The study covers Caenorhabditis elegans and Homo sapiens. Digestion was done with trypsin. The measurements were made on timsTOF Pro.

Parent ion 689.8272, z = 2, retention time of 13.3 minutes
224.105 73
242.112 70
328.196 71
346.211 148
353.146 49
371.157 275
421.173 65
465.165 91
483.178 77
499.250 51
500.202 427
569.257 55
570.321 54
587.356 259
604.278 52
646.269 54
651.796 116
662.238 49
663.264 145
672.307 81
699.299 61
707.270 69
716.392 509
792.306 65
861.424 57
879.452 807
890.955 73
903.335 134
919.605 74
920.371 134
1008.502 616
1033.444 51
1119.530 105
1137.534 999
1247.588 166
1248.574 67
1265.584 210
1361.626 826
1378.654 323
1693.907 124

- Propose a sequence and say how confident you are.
  (ac)-AQEEYEQIQAK (0.90)

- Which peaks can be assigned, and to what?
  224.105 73 b2-H2O+
242.112 70 b2+
328.196 71 y3-H2O+
346.211 148 y3+
353.146 49 b3-H2O+
371.157 275 b3+
421.173 65 internal-YEQ
465.165 91 n/a
483.178 77 b4-NH3+
499.250 51 internal-EQIQ
500.202 427 b4+
569.257 55 n/a
570.321 54 y5-NH3+
587.356 259 y5+
604.278 52 n/a
646.269 54 n/a
651.796 116 n/a
662.238 49 n/a
663.264 145 b5+
672.307 81 n/a
699.299 61 n/a
707.270 69 n/a
716.392 509 y6+
792.306 65 b6+
861.424 57 n/a
879.452 807 y7+
890.955 73 n/a
903.335 134 b7-NH3+
919.605 74 n/a
920.371 134 b7+
1008.502 616 y8+
1033.444 51 b8+
1119.530 105 y9-H2O+
1137.534 999 y9+
1247.588 166 y10-H2O+
1248.574 67 y10-NH3+
1265.584 210 y10+
1361.626 826 n/a
1378.654 323 precursor+
1693.907 124 n/a

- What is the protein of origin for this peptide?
  Thyroid transcription factor 1-associated protein 26 (CCDC59, Q9P031, Homo sapiens), residues 172 to 182.

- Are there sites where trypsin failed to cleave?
  No missed cleavages.

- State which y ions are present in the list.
  y3, y5, y6, y7, y8, y9 and y10.

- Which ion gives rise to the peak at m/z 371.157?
  The ion b3+ accounts for m/z 371.157: the first 3 residues (AQE), charge 1+.